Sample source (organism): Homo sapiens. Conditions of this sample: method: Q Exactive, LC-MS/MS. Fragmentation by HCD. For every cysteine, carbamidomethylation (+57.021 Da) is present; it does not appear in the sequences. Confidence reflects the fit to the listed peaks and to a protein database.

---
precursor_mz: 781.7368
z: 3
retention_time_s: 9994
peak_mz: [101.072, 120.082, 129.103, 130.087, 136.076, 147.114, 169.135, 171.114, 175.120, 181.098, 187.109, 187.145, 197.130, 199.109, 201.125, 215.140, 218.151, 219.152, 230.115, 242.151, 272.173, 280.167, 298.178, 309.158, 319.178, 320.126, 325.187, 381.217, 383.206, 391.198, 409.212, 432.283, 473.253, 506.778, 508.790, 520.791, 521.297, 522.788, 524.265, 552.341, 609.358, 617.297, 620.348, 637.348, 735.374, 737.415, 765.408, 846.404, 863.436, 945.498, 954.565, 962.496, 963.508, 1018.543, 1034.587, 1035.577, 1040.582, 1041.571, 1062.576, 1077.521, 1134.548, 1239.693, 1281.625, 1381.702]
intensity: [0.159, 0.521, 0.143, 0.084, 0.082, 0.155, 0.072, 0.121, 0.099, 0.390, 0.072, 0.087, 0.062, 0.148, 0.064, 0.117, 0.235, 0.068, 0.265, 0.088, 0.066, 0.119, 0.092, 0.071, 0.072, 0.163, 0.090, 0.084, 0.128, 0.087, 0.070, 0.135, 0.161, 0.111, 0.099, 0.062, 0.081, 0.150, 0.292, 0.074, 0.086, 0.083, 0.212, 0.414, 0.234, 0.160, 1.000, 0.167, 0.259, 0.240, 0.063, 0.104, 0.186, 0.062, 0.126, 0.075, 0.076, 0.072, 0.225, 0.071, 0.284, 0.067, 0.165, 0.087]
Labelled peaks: 147.114 (y1 +K), 218.151 (y2 +A), 432.283 (y4 +TI), 620.348 (y6 +GM), 735.374 (y7 +D), 863.436 (y8 +Q), 962.496 (y9 +V), 1077.521 (y10 +D), 1134.548 (y11 +G), 1281.625 (y12 +F), 524.265 (b4), 637.348 (b5 +I), 319.178 (b5++), 765.408 (b6 +Q), 383.206 (b6++), 963.508 (b8 +PT), 1062.576 (b9 +V), 1381.702 (b12 +FGD), 129.103 (y1-H2O), 130.087 (y1-NH3), 201.125 (y2-NH3), 846.404 (y8-NH3), 945.498 (b8-H2O), 473.253 (b8-H2O++), 522.788 (b9-H2O++), 737.415 (a6), 1034.587 (a9), 171.114 (internal-PT-CO), 181.098 (internal-PT-H2O), 187.145 (internal-TI-CO), 197.130 (internal-TI-H2O), 199.109 (internal-PT), 215.140 (internal-TI), 242.151 (internal-IQ), 280.167 (internal-PTV-H2O), 298.178 (internal-PTV), 320.126 (internal-FGD), 617.297 (internal-PTVFGD), 101.072 (Imm-Q), 120.082 (Imm-F), 136.076 (Imm-Y)
Peptide candidates:
- RGYFIQPTVFGDVQDGMTIAK (99%)
Chemical formula: C106H163N27O31S | Monoisotopic mass: 2342.1729 Da | Precursor mass error: +6.7 ppm | Share of listed intensity explained: 80% | Bonds covered: 14 of 20 | Source protein: Aldehyde dehydrogenase, mitochondrial (ALDH2, P05091) | Position in protein: 394-414 | Order not shown by the fragments: R1-F4, P7-T8, G16-M17, T18-I19